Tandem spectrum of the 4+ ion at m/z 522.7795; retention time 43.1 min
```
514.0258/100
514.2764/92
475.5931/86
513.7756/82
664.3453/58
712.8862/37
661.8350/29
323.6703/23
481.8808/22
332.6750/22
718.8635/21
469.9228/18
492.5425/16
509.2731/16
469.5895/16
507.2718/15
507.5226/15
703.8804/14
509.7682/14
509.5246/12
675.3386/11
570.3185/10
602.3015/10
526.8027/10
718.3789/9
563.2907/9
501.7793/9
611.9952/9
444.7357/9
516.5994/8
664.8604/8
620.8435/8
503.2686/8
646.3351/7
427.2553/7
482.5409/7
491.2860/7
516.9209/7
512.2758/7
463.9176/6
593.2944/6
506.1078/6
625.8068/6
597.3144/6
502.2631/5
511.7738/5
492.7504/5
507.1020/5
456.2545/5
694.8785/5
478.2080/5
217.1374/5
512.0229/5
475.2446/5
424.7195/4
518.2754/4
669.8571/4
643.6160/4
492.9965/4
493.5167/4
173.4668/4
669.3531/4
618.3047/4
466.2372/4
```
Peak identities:
m/z 323.67: b7-H2O++
m/z 332.68: b7++
m/z 424.72: b9++
m/z 427.26: y8++
m/z 466.24: b10-H2O++
m/z 475.24: b10++
m/z 475.59: y14+++
m/z 491.29: y9++
m/z 509.27: y15+++
m/z 518.28: precursor-H2O++++
m/z 526.80: y10++
m/z 563.29: b6
m/z 570.32: y11++
m/z 618.30: b13++
m/z 620.84: y12++
m/z 646.34: b7-H2O
m/z 664.35: b7
m/z 703.88: y14-H2O++
m/z 712.89: y14++
Best match: VHAPSATPSTSAQPASPVARR 0.90
Modifications: none
Elemental formula: C88H146N30O29
Precursor error: +0.8 ppm
Share of listed intensity explained: 34%
Protein: SH2 domain-containing protein 3C (Sh2d3c, Q9QZS8)
Neutral mass: 2087.089 Da
Order taken from the database: V1-A6, P8-S9, P14-R21

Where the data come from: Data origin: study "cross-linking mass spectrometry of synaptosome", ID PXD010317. The sample analysed here came from Mus musculus. Conditions of this sample: run type: fraction series; strain: C57BL/6; material: cerebellum; extract: synaptosome fraction; treatment: DSSO cross-linking; fraction: SCX fraction 18. Protease for the digest: trypsin. The measurements used LTQ Orbitrap Elite as the mass spectrometer and CID for fragmentation.